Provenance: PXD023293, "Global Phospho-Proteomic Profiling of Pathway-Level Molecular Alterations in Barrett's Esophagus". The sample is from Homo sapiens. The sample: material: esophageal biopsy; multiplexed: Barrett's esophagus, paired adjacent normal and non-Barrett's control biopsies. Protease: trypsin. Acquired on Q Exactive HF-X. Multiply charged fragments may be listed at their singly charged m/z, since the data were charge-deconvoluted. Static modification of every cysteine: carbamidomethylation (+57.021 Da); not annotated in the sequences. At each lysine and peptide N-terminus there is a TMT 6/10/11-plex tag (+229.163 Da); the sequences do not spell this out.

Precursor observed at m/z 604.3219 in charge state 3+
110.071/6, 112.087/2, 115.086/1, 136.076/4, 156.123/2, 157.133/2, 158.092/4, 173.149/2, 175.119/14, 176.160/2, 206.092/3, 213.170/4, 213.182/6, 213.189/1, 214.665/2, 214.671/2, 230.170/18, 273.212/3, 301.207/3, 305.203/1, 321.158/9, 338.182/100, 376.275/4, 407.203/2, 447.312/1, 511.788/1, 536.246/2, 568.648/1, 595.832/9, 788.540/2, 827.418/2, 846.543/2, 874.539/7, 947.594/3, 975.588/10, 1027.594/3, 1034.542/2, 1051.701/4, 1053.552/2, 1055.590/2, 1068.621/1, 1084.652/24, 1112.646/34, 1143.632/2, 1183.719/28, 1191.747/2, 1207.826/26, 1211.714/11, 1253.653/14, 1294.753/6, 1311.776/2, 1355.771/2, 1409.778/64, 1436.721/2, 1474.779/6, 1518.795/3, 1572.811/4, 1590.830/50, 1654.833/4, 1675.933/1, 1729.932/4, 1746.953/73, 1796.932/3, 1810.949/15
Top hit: ASKETHVM[Oxidation]DYR
Reliability: 99%
PTMs: oxidation on M8; Chemical formula: C72[13C]8H129N19[15N]2O24S; Calculated mass: 1809.9449 Da; Cleavages seen: 7 of 10; Protein match: Proteasome activator complex subunit 2 (PSME2, Q9UL46); Position in protein: 178-188; Measured neutral mass: 1809.944 Da; Order not shown by the fragments: S2-E4, M8-D9
Fragment ions: y1 (175.119) | y2 (338.182) | b1 (301.207) | b4 (874.539) | b5 (975.588) | b6 (1112.646) | b7 (1211.714) | y1-NH3 (158.092) | y2-NH3 (321.158) | y4-CH4SO (536.246) | b8-CH4SO (1294.753) | b9-CH4SO (1409.778) | a1 (273.212) | a4 (846.543) | a5 (947.594) | a6 (1084.652) | a7 (1183.719) | precursor (1810.949) | H immonium (110.071) | R-NH3 immonium (112.087) | Y immonium (136.076) | intact tag (230.170)